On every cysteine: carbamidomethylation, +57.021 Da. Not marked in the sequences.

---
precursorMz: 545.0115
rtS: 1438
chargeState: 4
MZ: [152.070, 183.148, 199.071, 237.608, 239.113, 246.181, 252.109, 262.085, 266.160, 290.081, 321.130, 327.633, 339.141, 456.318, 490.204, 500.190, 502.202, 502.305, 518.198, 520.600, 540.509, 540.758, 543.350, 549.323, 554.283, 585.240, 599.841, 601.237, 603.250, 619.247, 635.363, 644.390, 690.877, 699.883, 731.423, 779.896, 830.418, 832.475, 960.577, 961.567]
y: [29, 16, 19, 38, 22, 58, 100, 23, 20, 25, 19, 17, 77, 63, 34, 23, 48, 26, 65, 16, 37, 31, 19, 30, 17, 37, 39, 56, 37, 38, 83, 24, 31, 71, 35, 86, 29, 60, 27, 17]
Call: unidentified
Neutral mass: 2176.017 Da

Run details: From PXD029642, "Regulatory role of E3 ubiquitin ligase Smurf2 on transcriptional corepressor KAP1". Sample organism: Homo sapiens. Recorded for this sample: strain: HEK293T; material: cells; genotype: FLAG-KAP1 overexpression. Digestion: trypsin. Acquired on Q Exactive with HCD.